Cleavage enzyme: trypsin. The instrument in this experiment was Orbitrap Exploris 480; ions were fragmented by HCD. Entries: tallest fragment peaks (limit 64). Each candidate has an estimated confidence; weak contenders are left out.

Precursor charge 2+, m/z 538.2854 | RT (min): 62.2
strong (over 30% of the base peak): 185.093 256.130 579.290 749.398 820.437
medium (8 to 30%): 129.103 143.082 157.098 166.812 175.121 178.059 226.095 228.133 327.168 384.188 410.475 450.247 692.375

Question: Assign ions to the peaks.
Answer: 175.12 is y1, 450.25 is y3, 579.29 is y4, 692.38 is y5, 749.40 is y6, 820.44 is y7, 185.09 is b2, 256.13 is b3, 327.17 is b4, 384.19 is b5, 157.10 is a2, 228.13 is a3, 143.08 is int(AA)

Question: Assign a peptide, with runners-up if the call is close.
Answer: [Acetyl]-AAAAGLEFQR (0.99)

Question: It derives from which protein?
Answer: PCI domain-containing protein (psmd11, G1KSS2, Anolis carolinensis), residues 2 to 11; the same sequence is also encoded elsewhere (other genes: 1).

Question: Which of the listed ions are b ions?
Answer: b2, b3, b4 and b5.

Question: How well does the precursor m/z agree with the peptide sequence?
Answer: Calc. m/z 538.2802, error +9.7 ppm.